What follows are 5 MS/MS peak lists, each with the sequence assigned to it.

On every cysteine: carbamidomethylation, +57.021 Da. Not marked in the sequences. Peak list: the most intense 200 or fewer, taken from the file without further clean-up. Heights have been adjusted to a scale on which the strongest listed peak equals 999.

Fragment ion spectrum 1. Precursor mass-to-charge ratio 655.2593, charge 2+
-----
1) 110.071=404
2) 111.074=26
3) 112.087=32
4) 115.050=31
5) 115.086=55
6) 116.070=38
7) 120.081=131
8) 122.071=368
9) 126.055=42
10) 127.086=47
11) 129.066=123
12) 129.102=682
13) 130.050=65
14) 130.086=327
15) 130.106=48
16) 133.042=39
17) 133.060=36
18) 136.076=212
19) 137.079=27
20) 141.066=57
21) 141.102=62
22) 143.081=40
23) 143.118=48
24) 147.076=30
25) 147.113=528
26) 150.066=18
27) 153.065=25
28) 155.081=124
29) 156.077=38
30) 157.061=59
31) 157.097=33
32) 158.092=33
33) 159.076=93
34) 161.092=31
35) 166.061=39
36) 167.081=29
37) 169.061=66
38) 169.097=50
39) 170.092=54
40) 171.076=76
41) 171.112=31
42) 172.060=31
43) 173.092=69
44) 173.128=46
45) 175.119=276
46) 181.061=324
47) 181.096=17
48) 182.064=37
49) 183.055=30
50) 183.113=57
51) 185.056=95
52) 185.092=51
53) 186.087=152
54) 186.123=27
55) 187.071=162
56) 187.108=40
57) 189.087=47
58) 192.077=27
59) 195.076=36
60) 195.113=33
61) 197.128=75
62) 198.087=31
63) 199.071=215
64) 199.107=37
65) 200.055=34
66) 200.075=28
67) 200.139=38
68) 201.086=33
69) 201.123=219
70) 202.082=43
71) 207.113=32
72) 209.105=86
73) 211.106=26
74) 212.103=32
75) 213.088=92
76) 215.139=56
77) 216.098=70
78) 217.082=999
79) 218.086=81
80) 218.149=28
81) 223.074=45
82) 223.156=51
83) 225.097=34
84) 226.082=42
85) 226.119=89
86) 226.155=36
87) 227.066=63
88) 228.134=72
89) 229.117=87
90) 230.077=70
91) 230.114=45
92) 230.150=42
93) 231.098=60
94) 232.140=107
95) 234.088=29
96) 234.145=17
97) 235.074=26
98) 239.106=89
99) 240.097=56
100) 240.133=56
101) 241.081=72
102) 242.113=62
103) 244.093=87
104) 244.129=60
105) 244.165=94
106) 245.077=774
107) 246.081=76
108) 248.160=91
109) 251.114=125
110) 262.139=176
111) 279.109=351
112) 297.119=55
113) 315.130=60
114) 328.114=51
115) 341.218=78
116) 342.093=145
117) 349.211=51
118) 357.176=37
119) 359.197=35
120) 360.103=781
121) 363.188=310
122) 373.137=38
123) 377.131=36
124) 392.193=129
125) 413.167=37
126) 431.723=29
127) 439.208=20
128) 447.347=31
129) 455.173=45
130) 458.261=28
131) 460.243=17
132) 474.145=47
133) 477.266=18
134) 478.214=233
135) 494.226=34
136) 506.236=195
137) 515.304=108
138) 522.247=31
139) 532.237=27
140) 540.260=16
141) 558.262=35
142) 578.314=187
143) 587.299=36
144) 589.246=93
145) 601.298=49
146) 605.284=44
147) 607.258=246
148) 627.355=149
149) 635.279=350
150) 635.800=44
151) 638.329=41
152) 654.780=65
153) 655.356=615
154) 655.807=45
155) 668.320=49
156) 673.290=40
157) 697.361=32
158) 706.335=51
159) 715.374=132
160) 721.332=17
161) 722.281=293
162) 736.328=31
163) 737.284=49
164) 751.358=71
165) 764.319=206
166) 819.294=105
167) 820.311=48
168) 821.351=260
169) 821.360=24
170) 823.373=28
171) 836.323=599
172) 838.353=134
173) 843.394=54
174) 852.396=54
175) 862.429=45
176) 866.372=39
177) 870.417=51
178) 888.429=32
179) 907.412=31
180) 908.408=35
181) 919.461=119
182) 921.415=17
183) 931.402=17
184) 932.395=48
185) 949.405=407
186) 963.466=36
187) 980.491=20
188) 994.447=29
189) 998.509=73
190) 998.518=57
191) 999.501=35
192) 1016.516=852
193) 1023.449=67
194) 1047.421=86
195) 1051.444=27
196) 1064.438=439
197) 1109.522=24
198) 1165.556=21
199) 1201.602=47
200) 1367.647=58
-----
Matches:
  DEDLNDEDTDK at M+1, very high
Elemental formula: C50H77N13O28; Calculated mass: 1307.5001 Da; Share of listed intensity explained: 36%
Annotated peaks: 147.113 (y1 +K), 262.139 (y2 +D), 363.188 (y3 +T), 478.214 (y4 +D), 607.258 (y5 +E), 722.281 (y6 +D), 836.323 (y7 +N), 949.405 (y8 +L), 1064.438 (y9 +D), 245.077 (b2 +DE), 360.103 (b3 +D), 129.102 (y1-H2O), 130.086 (y1-NH3), 244.129 (y2-H2O), 589.246 (y5-H2O), 819.294 (y7-NH3), 931.402 (y8-H2O), 227.066 (b2-H2O), 342.093 (b3-H2O), 455.173 (b4-H2O), 217.082 (a2), 474.145 (int(NDED)), 130.106 (y1-H2O+i), 218.086 (a2+i), 246.081 (b2+i)

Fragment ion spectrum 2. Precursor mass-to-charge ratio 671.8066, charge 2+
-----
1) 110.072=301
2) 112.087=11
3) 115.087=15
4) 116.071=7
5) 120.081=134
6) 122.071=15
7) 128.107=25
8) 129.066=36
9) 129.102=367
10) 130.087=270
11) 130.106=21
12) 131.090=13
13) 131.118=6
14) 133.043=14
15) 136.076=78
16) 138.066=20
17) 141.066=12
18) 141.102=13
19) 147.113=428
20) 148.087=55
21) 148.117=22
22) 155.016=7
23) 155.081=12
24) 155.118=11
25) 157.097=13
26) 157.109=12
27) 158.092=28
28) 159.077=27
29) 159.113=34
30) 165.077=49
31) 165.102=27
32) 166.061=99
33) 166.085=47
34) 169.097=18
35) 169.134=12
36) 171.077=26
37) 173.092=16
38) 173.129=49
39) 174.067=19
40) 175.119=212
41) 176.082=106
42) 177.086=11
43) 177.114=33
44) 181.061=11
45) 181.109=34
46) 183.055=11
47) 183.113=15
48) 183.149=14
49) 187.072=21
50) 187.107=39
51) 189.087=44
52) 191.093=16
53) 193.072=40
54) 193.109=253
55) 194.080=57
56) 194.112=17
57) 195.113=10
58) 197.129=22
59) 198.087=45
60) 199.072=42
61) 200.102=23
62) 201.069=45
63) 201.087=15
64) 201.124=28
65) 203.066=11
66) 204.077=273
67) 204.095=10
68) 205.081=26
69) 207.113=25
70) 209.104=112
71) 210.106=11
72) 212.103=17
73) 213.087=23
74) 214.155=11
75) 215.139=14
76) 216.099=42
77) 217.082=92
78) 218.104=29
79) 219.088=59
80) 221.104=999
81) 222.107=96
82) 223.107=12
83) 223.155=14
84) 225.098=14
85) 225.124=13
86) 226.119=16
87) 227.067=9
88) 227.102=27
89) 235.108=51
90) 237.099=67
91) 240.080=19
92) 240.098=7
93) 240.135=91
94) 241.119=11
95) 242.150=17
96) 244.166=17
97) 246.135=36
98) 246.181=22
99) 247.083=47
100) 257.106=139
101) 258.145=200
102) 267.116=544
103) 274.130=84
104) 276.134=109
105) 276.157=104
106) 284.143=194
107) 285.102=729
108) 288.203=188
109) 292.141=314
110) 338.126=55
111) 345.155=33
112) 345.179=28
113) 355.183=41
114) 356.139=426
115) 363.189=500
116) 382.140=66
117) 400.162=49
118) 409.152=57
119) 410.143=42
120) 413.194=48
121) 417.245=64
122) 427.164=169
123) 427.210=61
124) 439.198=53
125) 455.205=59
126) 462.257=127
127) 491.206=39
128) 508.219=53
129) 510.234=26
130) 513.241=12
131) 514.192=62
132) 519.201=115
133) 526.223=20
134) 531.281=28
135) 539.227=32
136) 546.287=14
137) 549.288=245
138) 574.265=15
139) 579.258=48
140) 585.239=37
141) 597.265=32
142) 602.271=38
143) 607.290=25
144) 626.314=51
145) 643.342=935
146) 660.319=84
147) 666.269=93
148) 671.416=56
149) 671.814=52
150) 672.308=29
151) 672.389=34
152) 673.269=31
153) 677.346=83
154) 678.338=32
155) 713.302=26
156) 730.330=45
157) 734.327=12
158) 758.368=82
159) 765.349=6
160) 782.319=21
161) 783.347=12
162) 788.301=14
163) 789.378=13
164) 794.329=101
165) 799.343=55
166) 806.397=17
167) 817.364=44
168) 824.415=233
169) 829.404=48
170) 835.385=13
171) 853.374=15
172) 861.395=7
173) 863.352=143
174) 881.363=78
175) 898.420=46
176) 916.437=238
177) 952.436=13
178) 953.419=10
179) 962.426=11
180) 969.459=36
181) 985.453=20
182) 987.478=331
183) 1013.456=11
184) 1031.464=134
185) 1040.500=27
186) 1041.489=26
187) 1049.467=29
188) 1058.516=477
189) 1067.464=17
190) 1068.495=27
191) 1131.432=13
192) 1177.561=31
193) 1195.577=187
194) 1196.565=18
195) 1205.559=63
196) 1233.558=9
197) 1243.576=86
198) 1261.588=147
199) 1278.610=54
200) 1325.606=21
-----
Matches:
  M[Oxidation]HAYFQSVSEK, very high
Elemental formula: C59H87N15O19S; Calculated mass: 1341.6023 Da; Precursor mass error: -2.7 ppm; Share of listed intensity explained: 57%; Organism: Spodoptera frugiperda; Termini: one end was not made by the enzyme
Annotated peaks: 147.113 (y1 +K), 276.157 (y2 +E), 363.189 (y3 +S), 462.257 (y4 +V), 549.288 (y5 +S), 677.346 (y6 +Q), 824.415 (y7 +F), 987.478 (y8 +Y), 1058.516 (y9 +A), 1195.577 (y10 +H), 285.102 (b2 +M[Oxidation]H), 356.139 (b3 +A), 519.201 (b4 +Y), 666.269 (b5 +F), 794.329 (b6 +Q), 881.363 (b7 +S), 1067.464 (b9 +VS), 129.102 (y1-H2O), 130.087 (y1-NH3), 258.145 (y2-H2O), 345.179 (y3-H2O), 531.281 (y5-H2O), 660.319 (y6-NH3), 806.397 (y7-H2O), 969.459 (y8-H2O), 1040.500 (y9-H2O), 1041.489 (y9-NH3), 1177.561 (y10-H2O), 221.104 (b2-CH4SO), 292.141 (b3-CH4SO), 338.126 (b3-H2O), 455.205 (b4-CH4SO), 602.271 (b5-CH4SO), 730.330 (b6-CH4SO), 817.364 (b7-CH4SO), 863.352 (b7-H2O), 916.437 (b8-CH4SO), 962.426 (b8-H2O), 257.106 (a2), 491.206 (a4), 159.113 (int(SV-CO)), 169.097 (int(SV-H2O)), 181.109 (int(HA-CO)), 187.107 (int(SV)), 189.087 (int(SE-CO)), 198.087 (int(QS-H2O)), 199.072 (int(SE-H2O)), 207.113 (int(AY-CO)), 209.104 (int(HA)), 216.099 (int(QS)), 217.082 (int(SE)), 235.108 (int(AY)), 276.134 (int(FQ)), 439.198 (int(YFQ)), 510.234 (int(AYFQ)), 110.072 (imm. H), 120.081 (imm. F), 136.076 (imm. Y), 130.106 (y1-H2O+i), 131.090 (y1-NH3+i), 148.117 (y1+i), 210.106 (int(HA)+i), 222.107 (b2-CH4SO+i)

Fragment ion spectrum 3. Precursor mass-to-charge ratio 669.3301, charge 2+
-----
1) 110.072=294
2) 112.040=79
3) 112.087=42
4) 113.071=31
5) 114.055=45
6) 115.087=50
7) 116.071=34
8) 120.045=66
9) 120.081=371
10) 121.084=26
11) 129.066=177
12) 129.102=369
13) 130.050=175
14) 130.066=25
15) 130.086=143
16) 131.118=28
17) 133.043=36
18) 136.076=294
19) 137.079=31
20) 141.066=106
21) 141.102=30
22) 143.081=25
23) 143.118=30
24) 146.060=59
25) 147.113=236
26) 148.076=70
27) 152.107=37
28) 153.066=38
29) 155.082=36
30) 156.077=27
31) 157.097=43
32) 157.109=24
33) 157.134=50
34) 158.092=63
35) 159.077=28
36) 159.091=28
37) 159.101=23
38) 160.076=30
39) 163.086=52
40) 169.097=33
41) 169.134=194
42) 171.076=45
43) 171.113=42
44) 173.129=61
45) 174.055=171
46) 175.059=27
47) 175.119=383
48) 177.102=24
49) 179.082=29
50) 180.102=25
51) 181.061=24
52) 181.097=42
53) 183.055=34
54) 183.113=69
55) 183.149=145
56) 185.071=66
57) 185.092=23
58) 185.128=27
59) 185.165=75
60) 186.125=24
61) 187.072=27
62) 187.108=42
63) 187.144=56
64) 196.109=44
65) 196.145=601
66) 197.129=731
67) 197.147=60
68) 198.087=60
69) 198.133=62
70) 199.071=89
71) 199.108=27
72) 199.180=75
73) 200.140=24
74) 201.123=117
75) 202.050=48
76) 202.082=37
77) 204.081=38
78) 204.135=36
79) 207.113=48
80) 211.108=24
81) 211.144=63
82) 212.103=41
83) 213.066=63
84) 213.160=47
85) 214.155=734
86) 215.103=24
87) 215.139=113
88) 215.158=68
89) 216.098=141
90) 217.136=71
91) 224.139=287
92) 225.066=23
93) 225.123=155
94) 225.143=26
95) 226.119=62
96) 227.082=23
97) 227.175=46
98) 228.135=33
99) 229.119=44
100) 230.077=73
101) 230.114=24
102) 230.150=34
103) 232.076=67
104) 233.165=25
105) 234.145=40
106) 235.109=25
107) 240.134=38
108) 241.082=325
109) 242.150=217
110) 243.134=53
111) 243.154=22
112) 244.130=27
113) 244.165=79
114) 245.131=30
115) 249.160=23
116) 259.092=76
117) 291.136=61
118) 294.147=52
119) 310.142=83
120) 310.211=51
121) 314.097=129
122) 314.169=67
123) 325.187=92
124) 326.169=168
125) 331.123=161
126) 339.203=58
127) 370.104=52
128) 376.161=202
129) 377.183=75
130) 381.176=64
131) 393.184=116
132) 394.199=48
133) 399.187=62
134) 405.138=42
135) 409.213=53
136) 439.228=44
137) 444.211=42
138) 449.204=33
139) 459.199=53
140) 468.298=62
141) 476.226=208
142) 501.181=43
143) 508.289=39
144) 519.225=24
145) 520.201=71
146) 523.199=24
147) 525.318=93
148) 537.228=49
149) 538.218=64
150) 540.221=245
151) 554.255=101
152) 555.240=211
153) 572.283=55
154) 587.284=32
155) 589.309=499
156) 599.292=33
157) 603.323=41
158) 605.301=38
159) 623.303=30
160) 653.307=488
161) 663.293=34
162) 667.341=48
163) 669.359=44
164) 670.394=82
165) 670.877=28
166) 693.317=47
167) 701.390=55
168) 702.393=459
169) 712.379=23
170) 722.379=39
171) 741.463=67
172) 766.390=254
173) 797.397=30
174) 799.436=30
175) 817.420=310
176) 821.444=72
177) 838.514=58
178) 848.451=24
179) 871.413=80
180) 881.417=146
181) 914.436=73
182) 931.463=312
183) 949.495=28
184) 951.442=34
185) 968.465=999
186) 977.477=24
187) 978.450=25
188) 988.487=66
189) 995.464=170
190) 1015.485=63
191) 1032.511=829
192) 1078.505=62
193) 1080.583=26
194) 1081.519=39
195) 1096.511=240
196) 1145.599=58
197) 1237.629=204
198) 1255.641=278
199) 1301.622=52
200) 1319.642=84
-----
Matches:
  QLTNDILM[Oxidation]W[Dioxidation]R, high
Elemental formula: C57H92N16O19S; Calculated mass: 1336.6445 Da; Precursor mass error: +0.8 ppm; Share of listed intensity explained: 37%
Annotated peaks: 175.119 (y1 +R), 393.184 (y2 +W[Dioxidation]), 540.221 (y3 +M[Oxidation]), 653.307 (y4 +L), 766.390 (y5 +I), 881.417 (y6 +D), 995.464 (y7 +N), 1096.511 (y8 +T), 605.301 (y9^2 +L), 242.150 (b2 +QL), 157.109 (y1-H2O), 158.092 (y1-NH3), 376.161 (y2-NH3), 476.226 (y3-CH4SO), 523.199 (y3-NH3), 589.309 (y4-CH4SO), 702.393 (y5-CH4SO), 817.420 (y6-CH4SO), 931.463 (y7-CH4SO), 1032.511 (y8-CH4SO), 1078.505 (y8-H2O), 1145.599 (y9-CH4SO), 224.139 (b2-H2O), 225.123 (b2-NH3), 325.187 (b3-H2O), 326.169 (b3-NH3), 439.228 (b4-H2O), 554.255 (b5-H2O), 555.240 (b5-NH3), 667.341 (b6-H2O), 214.155 (a2), 331.123 (int(TND)), 444.211 (int(LTND)), 112.087 (imm. R-NH3), 159.091 (imm. W), 215.158 (a2+i), 225.143 (b2-H2O+i), 243.154 (b2+i)

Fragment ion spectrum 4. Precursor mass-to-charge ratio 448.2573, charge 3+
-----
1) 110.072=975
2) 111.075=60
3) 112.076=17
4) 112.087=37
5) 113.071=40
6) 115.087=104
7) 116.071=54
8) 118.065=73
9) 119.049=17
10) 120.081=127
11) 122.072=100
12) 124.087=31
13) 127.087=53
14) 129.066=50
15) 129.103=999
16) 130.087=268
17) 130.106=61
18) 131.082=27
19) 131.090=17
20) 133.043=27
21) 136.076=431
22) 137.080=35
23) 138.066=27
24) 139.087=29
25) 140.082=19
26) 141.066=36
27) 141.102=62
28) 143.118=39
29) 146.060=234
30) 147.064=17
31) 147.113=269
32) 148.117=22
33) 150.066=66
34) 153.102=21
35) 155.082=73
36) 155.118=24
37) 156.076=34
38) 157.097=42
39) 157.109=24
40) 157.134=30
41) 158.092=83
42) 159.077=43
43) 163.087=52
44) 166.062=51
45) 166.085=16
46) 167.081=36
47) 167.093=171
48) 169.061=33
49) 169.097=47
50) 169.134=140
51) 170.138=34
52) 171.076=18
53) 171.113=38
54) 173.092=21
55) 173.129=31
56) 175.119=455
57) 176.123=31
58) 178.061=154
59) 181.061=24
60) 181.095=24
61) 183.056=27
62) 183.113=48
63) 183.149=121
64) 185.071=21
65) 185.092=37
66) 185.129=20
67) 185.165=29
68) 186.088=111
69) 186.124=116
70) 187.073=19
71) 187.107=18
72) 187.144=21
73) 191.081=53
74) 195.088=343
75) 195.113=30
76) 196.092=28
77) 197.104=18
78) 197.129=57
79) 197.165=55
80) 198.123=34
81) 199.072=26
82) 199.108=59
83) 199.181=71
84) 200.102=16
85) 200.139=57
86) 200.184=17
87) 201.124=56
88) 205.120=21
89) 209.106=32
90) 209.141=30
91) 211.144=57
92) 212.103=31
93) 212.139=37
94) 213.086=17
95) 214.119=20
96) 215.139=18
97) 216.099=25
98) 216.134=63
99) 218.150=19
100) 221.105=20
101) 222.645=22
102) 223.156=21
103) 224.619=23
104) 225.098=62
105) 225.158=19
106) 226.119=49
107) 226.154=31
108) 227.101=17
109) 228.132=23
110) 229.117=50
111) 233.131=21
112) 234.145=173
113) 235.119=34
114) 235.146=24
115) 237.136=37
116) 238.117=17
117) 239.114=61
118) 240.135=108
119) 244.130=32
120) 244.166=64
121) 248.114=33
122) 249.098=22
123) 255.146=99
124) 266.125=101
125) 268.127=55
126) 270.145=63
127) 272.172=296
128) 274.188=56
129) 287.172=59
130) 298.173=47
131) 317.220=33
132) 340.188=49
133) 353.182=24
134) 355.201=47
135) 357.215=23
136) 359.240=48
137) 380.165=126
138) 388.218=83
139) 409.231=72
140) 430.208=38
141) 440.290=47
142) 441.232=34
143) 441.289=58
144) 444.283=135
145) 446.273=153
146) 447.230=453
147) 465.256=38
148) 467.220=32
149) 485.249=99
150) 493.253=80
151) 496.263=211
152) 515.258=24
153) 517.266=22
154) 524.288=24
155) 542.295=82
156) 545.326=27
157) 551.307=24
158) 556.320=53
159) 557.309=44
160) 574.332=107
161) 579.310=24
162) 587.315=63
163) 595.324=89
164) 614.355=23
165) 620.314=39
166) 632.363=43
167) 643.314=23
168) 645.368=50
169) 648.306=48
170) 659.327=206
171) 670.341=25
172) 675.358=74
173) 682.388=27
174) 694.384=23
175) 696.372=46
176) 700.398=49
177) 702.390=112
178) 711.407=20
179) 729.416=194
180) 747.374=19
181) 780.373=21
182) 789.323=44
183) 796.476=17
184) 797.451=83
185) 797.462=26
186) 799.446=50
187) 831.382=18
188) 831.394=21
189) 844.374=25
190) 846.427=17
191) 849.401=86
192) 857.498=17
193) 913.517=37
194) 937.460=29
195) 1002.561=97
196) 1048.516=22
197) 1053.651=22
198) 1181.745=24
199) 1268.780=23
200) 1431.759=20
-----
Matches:
  KLDEKPSTPISK, high
Elemental formula: C59H103N15O20; Calculated mass: 1341.7504 Da; Precursor mass error: -0.2 ppm; Share of listed intensity explained: 18%
Annotated peaks: 147.113 (y1 +K), 234.145 (y2 +S), 444.283 (y4 +PI), 222.645 (y4^2), 545.326 (y5 +T), 632.363 (y6 +S), 729.416 (y7 +P), 357.215 (b3 +KLD), 614.355 (b5 +EK), 711.407 (b6 +P), 129.103 (y1-H2O), 130.087 (y1-NH3), 216.134 (y2-H2O), 225.158 (b2-NH3), 340.188 (b3-NH3), 235.119 (b4-NH3^2), 694.384 (b6-NH3), 130.106 (y1-H2O+i), 131.090 (y1-NH3+i), 148.117 (y1+i), 235.146 (y2+i)

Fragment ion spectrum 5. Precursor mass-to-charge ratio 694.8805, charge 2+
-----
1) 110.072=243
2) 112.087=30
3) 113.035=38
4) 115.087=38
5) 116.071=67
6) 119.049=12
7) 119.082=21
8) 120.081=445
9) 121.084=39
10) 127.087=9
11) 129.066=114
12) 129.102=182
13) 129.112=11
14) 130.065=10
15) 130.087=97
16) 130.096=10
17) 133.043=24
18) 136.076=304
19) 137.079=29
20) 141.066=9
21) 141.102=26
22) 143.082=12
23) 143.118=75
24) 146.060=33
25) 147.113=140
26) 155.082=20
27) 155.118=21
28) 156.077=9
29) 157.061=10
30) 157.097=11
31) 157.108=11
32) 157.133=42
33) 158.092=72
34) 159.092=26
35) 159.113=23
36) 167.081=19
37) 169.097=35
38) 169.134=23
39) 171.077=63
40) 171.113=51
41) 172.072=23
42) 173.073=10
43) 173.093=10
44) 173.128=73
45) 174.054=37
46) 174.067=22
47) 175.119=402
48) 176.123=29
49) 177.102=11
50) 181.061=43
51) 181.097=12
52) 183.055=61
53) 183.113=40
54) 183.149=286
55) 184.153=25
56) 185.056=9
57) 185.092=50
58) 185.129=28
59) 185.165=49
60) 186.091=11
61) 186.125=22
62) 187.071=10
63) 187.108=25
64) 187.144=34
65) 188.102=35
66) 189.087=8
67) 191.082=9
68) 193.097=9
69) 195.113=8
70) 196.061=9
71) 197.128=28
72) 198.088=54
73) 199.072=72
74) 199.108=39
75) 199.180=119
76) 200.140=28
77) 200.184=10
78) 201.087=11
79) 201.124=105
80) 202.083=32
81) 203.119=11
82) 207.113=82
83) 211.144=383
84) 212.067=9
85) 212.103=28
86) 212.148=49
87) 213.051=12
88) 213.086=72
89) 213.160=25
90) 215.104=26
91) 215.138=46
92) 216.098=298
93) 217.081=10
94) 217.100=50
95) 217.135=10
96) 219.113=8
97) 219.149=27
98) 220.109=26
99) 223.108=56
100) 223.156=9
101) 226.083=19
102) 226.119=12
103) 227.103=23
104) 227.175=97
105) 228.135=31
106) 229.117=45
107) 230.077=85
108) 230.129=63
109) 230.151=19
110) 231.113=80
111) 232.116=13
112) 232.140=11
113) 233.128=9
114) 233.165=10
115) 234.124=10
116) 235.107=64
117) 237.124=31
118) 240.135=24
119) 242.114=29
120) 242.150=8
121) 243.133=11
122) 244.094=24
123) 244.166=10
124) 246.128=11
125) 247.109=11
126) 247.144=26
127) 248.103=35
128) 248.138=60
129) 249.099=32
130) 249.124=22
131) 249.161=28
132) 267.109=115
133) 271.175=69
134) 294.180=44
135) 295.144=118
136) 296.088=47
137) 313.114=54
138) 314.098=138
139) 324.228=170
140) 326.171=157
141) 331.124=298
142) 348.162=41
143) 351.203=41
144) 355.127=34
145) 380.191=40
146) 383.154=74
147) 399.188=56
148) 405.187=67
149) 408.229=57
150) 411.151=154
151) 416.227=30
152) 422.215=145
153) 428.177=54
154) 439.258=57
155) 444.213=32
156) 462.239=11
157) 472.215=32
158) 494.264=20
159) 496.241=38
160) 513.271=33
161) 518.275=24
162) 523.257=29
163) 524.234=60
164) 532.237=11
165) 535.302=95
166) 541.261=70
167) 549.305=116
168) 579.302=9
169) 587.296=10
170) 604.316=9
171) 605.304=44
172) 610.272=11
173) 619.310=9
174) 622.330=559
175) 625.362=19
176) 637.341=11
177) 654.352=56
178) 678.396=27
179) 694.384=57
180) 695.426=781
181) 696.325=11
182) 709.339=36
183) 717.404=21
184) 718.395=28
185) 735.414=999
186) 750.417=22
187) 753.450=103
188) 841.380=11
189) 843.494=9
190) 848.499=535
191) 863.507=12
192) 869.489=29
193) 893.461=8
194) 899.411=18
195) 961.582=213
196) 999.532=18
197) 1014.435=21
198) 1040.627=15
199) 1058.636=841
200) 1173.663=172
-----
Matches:
  TNDPLIISLGW[Trp->Kynurenin]R, high
Elemental formula: C62H101N17O19; Calculated mass: 1387.7460 Da; Precursor mass error: +0.3 ppm; Share of listed intensity explained: 56%
Annotated peaks: 175.119 (y1 +R), 422.215 (y3 +GW[Trp->Kynurenin]), 535.302 (y4 +L), 622.330 (y5 +S), 735.414 (y6 +I), 848.499 (y7 +I), 961.582 (y8 +L), 1058.636 (y9 +P), 1173.663 (y10 +D), 216.098 (b2 +TN), 331.124 (b3 +D), 428.177 (b4 +P), 541.261 (b5 +L), 654.352 (b6 +I), 157.108 (y1-H2O), 158.092 (y1-NH3), 405.187 (y3-NH3), 518.275 (y4-NH3), 604.316 (y5-H2O), 605.304 (y5-NH3), 717.404 (y6-H2O), 718.395 (y6-NH3), 1040.627 (y9-H2O), 198.088 (b2-H2O), 199.072 (b2-NH3), 313.114 (b3-H2O), 314.098 (b3-NH3), 411.151 (b4-NH3), 524.234 (b5-NH3), 188.102 (a2), 513.271 (a5), 143.118 (int(LG-CO)), 171.113 (int(LG)), 173.128 (int(IS-CO)), 183.113 (int(IS-H2O)), 183.149 (int(PL-CO)), 185.092 (int(DP-CO)), 199.180 (int(LI-CO)), 201.124 (int(IS)), 202.083 (int(ND-CO)), 211.144 (int(PL)), 213.086 (int(DP)), 220.109 (int(GW[Trp->Kynurenin]-CO)), 227.175 (int(LI)), 230.077 (int(ND)), 248.103 (int(GW[Trp->Kynurenin])), 324.228 (int(PLI)), 326.171 (int(DPL)), 439.258 (int(DPLI)), 112.087 (imm. R-NH3), 129.112 (imm. R), 159.092 (imm. W), 176.123 (y1+i), 184.153 (int(PL-CO)+i), 200.184 (int(LI-CO)+i), 212.148 (int(PL)+i), 217.100 (b2+i)

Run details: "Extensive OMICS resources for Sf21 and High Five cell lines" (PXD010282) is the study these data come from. Species listed for the study: Spodoptera frugiperda and Trichoplusia ni. The peptides come from proteins digested with trypsin. Note that fragments of known charge are reported as if singly charged.